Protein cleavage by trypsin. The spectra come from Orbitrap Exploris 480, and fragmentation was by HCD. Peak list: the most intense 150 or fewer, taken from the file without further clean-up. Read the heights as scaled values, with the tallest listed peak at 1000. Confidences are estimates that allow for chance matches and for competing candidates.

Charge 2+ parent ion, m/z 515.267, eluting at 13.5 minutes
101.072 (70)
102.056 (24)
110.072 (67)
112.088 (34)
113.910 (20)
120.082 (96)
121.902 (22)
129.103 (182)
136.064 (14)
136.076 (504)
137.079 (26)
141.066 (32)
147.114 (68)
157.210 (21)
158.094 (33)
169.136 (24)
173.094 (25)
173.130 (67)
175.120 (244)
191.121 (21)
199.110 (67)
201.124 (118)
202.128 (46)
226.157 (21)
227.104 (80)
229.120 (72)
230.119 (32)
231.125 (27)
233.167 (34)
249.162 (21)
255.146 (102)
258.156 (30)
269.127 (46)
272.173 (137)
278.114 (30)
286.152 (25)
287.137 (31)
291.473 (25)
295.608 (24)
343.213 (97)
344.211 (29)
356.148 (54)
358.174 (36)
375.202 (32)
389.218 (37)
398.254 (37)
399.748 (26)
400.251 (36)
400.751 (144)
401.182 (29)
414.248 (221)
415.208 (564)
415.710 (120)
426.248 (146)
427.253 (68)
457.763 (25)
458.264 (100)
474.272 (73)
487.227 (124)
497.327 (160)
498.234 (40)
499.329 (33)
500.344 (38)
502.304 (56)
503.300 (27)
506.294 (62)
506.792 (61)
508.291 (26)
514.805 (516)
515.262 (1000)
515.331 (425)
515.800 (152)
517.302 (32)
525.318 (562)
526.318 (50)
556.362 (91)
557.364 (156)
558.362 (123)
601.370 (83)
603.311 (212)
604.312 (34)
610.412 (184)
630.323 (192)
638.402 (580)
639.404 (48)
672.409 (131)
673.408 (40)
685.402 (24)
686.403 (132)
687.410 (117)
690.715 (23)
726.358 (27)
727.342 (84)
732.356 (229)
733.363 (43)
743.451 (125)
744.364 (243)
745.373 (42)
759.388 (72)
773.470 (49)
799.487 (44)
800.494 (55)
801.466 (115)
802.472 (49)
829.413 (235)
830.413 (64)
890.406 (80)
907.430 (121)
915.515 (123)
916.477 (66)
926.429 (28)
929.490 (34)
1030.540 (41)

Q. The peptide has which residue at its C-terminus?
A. The residue is arginine (R).

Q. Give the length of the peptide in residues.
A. Residues: 9.

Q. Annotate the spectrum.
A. 175.12 is y1 +R, 375.20 is y3 +AE, 474.27 is y4 +V, 603.31 is y5 +E, 732.36 is y6 +E, 829.41 is y7 +P, 415.21 is y7^2, 201.12 is b2 +LS, 726.36 is b7, 158.09 is y1-NH3, 286.15 is y2-H2O, 287.14 is y2-NH3, 358.17 is y3-NH3, 229.12 is y4-NH3^2, 173.13 is a2, 356.15 is int PEE, 102.06 is imm E, 112.09 is imm R-NH3, 415.71 is y7^2+i, 604.31 is y5+i, 733.36 is y6+i, 830.41 is y7+i

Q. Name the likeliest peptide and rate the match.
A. LSPEEVAER
Confidence in the match: near certain, 99%
Further peaks fit a co-eluting peptide: GTQAAVLVDR, charge 2, m/z 515.29; its peaks: 389.22 is y3, 502.30 is y4, 601.37 is y5, 672.41 is y6